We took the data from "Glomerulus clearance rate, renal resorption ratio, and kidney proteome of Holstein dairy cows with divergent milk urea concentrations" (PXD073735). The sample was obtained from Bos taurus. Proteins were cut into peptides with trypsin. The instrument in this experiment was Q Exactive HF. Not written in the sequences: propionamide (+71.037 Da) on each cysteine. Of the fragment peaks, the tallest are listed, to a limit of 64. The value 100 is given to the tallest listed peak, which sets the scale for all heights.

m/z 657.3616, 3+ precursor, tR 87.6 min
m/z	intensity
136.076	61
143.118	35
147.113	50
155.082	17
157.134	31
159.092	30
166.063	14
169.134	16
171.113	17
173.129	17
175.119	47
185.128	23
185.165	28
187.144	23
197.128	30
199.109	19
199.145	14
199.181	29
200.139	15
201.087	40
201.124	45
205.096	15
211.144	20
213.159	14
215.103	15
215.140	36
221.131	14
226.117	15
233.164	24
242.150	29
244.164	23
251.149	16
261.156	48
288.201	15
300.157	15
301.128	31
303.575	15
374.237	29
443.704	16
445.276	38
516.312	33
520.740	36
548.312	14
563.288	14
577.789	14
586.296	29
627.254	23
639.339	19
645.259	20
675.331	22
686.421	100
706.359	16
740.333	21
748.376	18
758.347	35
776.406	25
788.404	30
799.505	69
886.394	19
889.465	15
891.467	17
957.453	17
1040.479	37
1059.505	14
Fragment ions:
y1 +K	147.113
y2 +N	261.156
y3 +L	374.237
y4 +A	445.276
y5 +A	516.312
y7 +GL	686.421
y8 +L	799.505
b2 +YH	301.128
b6	645.259
b7 +L	758.347
b8 +Q	886.394
b8 2+	443.704
b9 +A	957.453
b11 2+ +TL	586.296
b6-H2O	627.254
b7-H2O	740.333
b10-H2O	1040.479
b10-H2O 2+	520.740
b11-NH3 2+	577.789
internal LG-CO	143.118
internal LA-CO	157.134
internal LG	171.113
internal SL-CO	173.129
internal LA	185.128
internal TL-CO	187.144
internal TL-H2O	197.128
internal EA	201.087
internal SL	201.124
internal TL	215.140
internal LQ	242.150
immonium Y	136.076
Putative IDs:
1. YHGEASLQATLLGLAALNK [confident, 99%]
Calculated monoisotopic mass: 1969.0633 Da
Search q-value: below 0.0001
Precursor neutral mass: 1969.063 Da
Order not shown by the fragments: Y1-H2, G3-S6, T10-L11, G13-L14